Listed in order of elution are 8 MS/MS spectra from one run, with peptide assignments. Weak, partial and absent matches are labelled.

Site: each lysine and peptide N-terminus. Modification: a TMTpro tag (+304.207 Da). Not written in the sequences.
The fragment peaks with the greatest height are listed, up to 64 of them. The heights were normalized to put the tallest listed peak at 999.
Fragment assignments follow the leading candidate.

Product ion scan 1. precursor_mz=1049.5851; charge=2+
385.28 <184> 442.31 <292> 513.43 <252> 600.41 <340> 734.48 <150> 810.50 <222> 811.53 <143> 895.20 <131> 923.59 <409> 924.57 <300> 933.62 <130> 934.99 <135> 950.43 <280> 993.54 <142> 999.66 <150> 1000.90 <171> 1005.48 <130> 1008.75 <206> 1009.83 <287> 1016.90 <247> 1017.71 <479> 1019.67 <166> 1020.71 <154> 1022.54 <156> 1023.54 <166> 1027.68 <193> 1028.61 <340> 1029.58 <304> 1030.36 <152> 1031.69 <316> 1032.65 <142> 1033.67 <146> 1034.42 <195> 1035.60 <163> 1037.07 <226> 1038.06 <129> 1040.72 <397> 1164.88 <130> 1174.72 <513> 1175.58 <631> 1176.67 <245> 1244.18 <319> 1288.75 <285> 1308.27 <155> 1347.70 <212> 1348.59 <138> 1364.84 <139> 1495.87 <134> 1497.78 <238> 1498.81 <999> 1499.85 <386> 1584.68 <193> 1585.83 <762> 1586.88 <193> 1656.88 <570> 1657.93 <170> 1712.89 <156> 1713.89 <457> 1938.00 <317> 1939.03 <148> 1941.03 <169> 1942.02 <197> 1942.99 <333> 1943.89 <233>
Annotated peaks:
385.28,y3
734.48,y6
1174.72,y10
1497.78,y13
442.31,b1
513.43,b2
600.41,b3
810.50,b5
923.59,b6
1020.71,b7
1712.89,b13
811.53,b5 13C
924.57,b6 13C
Candidate sequences:
1. HASPILPITEFSDIPR selected as M+1 | 99%
PTMs: only the fixed ones | Elemental formula: C90[13C]7H154N22[15N]2O27 | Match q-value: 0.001 | Protein match: Lamina-associated polypeptide 2, isoforms beta/gamma (TMPO, P42167) | Protein positions: 304-319

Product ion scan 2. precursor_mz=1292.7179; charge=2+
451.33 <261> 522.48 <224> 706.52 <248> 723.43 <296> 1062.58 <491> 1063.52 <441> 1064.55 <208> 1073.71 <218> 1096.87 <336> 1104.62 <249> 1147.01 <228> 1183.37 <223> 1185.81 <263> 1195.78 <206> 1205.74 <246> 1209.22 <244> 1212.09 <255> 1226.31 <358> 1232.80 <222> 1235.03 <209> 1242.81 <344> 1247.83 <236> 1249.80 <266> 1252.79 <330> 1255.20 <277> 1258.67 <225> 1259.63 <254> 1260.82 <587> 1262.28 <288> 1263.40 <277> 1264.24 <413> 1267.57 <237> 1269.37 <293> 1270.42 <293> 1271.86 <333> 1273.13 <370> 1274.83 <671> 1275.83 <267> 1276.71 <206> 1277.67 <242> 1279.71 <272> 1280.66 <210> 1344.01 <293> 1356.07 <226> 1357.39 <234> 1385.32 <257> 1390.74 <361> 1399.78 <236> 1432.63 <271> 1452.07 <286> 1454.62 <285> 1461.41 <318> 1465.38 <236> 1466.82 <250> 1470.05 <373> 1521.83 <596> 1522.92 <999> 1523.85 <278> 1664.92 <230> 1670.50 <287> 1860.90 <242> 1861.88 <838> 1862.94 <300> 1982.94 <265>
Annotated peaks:
451.33,y1
522.48,y2
706.52,y4
1521.83,y11
1860.90,y14
1096.87,y17^2
723.43,b4
1062.58,b7
1274.83,b9
1275.83,b9 13C
Candidate sequences:
1. SPSFPLEPDDEVFLAIAK selected as M+1 | 40%
2. DQYPQQSLEQIGTRIAK selected as M+1 | 5%
3. anything else | 55%

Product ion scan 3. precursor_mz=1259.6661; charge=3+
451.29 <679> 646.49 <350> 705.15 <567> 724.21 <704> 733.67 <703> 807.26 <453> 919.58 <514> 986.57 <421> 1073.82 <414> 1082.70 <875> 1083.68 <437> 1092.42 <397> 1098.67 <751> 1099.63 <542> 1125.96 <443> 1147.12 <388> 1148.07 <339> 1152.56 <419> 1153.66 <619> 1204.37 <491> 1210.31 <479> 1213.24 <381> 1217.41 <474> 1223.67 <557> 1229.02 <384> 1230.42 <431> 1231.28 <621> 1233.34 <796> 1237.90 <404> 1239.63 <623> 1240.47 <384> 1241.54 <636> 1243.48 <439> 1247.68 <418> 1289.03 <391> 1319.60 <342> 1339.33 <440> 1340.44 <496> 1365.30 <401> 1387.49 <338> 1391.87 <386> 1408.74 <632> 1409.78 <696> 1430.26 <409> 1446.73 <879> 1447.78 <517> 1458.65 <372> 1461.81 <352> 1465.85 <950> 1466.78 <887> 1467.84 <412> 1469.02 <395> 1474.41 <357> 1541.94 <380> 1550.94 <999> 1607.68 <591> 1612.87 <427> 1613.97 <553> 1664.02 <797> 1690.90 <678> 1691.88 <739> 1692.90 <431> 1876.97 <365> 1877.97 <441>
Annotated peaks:
451.29,y1
919.58,y6
1082.70,y7
1153.66,y8
1408.74,y11
1465.85,y12
1612.87,y13
986.57,b6
1458.65,b25^2
1550.94,b27^2
1607.68,b28^2
1664.02,b29^2
1083.68,y7 13C
1409.78,y11 13C
1466.78,y12 13C
Candidate sequences:
1. INN[Deamidated]PELLGQYMIDAGTEFGPGTAYGNALIK | 30%
2. IN[Deamidated]NPELLGQYMIDAGTEFGPGTAYGNALIK | 25%
3. INNPELLGQ[Deamidated]YMIDAGTEFGPGTAYGNALIK | 10%
4. INNPELLGQYMIDAGTEFGPGTAYGNALIK selected as M+1 | 10%
5. anything else | 25%

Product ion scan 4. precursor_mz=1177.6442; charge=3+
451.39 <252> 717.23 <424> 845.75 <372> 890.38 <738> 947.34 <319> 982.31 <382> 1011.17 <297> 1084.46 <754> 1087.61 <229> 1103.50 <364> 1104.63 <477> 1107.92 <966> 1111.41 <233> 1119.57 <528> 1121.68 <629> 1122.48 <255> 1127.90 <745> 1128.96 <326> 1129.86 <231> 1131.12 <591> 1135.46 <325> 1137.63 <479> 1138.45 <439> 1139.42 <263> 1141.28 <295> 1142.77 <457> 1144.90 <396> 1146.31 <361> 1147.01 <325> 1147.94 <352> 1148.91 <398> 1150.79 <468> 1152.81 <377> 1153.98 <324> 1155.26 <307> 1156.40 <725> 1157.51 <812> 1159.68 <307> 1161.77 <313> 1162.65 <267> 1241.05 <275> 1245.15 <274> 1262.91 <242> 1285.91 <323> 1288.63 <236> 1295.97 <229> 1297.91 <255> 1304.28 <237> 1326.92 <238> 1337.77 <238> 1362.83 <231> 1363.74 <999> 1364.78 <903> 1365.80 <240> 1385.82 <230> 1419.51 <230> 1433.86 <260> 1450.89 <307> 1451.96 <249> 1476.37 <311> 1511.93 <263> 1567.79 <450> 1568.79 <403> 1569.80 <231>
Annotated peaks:
451.39,y1
1119.57,y7
1363.74,y9
1567.79,y11
1147.94,y19^2
1337.77,b10
1450.89,b11
890.38,b15^2
982.31,b17^2
1084.46,b19^2
1262.91,b22^2
1304.28,b23-18^2
1364.78,y9 13C
1451.96,b11 13C
1568.79,y11 13C
Candidate sequences:
1. TMPLTSTSLTIGSLALAGM[Oxidation]PFLTGFYSK selected as M+1 | 85%
2. anything else | 15%
PTMs: oxidation on M19 | Elemental formula: C149[13C]14H263N31[15N]4O46S2 | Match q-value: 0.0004 | Protein match: NADH-ubiquinone oxidoreductase chain 5 (MT-ND5, P03915) | Protein positions: 365-392

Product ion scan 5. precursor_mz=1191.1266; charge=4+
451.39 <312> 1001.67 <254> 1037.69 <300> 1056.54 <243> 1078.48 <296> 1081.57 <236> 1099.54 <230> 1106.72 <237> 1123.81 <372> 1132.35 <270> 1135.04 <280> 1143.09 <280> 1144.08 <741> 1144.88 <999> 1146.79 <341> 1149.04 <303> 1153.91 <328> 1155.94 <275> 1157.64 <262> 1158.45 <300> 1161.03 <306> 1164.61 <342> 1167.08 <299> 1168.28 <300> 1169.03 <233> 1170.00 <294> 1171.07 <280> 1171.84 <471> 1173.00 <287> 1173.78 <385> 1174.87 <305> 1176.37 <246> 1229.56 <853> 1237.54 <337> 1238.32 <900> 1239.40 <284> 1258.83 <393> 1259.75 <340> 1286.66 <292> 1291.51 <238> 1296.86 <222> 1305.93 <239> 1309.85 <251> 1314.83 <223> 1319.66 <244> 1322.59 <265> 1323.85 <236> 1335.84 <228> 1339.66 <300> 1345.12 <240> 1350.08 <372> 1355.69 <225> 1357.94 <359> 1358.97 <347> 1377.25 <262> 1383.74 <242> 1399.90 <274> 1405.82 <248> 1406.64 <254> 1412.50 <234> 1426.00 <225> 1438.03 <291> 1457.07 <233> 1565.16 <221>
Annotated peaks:
451.39,y1
1056.54,y6
1405.82,y9
1322.59,y22^2
1001.67,b7
1171.84,b9
1357.94,b11
1237.54,b21^2
1286.66,b22^2
1335.84,b23^2
1457.07,b26^2
1412.50,b25-18^2
1258.83,b10 or y21^2
1173.00,b9 13C
1358.97,b11 13C
1406.64,y9 13C
Candidate sequences:
1. TPSVAQIGISVELLDSMAQQTPVGNAAVSSVDSFTQFTQK selected as M+1 | 30%
2. TPSVAQIGISVELLDSMAQ[Deamidated]QTPVGNAAVSSVDSFTQFTQK | 15%
3. TPSVAQ[Deamidated]IGISVELLDSMAQQTPVGNAAVSSVDSFTQFTQK | 5%
4. TPSVAQIGISVELLDSMAQQTPVGN[Deamidated]AAVSSVDSFTQFTQK | 5%
5. anything else | 45%

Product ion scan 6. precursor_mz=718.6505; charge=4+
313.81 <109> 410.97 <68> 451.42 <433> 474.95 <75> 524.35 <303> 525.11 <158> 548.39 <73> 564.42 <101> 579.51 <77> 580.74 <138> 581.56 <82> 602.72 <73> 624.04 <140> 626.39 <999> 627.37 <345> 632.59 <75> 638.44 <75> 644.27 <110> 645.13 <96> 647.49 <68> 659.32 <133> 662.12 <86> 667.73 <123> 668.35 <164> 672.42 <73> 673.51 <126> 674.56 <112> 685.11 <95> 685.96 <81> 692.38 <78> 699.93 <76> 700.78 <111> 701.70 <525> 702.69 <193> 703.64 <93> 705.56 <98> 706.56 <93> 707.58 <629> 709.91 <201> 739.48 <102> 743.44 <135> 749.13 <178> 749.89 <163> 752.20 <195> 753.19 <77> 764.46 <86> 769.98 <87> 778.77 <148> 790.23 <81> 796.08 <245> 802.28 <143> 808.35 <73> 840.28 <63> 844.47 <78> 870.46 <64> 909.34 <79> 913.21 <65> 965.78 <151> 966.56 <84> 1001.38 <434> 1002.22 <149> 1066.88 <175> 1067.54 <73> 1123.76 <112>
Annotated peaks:
626.39,y5
313.81,y5^2
739.48,y6
870.46,y7
685.11,y12^2
673.51,b4
524.35,b7^2
701.70,b10^2
752.20,b11^2
909.34,b14^2
965.78,b15^2
1001.38,b16^2
1066.88,b17^2
627.37,y5 13C
Candidate sequences:
1. AALIM[Oxidation]QVLQLTADQIAMLPPEQR selected as M+1 | 50%
2. anything else | 50%

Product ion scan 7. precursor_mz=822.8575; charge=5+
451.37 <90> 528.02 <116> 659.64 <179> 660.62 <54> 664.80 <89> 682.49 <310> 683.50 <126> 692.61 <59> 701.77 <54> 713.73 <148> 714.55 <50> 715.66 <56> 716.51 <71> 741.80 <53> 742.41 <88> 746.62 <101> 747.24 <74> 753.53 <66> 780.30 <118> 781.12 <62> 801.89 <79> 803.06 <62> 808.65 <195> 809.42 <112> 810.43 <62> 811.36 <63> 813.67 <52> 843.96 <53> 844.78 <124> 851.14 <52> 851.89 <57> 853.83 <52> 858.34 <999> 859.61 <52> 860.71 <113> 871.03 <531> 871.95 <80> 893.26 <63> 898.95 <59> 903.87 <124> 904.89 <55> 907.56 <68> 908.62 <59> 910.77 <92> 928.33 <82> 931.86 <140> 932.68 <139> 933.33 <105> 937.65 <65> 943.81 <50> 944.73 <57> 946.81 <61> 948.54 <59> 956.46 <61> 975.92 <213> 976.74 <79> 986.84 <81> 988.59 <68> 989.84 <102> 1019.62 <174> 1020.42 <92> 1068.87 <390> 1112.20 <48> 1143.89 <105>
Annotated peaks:
659.64,y8^2
713.73,y12^3
746.62,y13^3
808.65,y14^3
903.87,y16^3
975.92,y18^3
1019.62,y19^3
682.49,b3
907.56,b5
528.02,b6^2
986.84,b13^2
683.50,b3 13C
Candidate sequences:
1. TLYPQFMESVWWVFKQLYDKGLVYR selected as M+1 | 90%
PTMs: only the fixed ones | Elemental formula: C180[13C]21H297N37[15N]6O46S | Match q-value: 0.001 | Protein match: Isoleucine--tRNA ligase, cytoplasmic (IARS1, P41252) | Protein positions: 150-174

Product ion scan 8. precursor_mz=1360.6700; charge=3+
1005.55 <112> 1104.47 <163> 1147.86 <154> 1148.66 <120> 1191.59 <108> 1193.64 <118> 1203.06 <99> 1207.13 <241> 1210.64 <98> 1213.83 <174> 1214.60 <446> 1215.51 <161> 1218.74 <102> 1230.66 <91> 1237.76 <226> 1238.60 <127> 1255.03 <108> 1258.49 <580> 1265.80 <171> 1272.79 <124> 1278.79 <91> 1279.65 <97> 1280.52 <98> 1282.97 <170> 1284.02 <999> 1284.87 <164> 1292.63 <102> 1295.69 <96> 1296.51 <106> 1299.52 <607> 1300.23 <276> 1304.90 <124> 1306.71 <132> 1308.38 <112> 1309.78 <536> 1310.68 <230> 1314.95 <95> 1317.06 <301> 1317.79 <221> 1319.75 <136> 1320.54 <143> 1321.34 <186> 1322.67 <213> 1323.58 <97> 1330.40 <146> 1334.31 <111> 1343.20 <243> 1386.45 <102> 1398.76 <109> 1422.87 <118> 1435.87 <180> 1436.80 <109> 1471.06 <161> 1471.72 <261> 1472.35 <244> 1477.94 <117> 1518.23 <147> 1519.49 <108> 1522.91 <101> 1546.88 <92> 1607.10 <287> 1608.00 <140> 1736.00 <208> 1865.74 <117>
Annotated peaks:
1210.64,y10
1309.78,y11
1422.87,y12
1005.55,b6
1191.59,b8
1319.75,b9
1292.63,y11-17
1310.68,y11 13C
Candidate sequences:
1. AQQEMLGEQGFQSLMETVDTEIVTQLQEFLQGF selected as M+1 | 30%
2. AQQEMLGEQ[Deamidated]GFQSLMETVDTEIVTQLQEFLQGF | 10%
3. AQQEMLGEQGFQ[Deamidated]SLMETVDTEIVTQLQEFLQGF | 10%
4. anything else | 50%

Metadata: Sample source (organism): Homo sapiens. Trypsin digestion with RapiGest, TMTpro 16plex labelling, C18 SPE, Accucore150 column 180 min gradient, Orbitrap Fusion Lumos, MS3 TMT with real-time search. The sample: strain: HEK293T; material: cultured cells; extract: AHA-labelled newly synthesized proteins, streptavidin enrichment. Protease for the digest: trypsin. The fragmentation method was CID, and the measurements were made on Orbitrap Fusion Lumos. Fragments were measured at unit resolution, so match them within 0.5 m/z.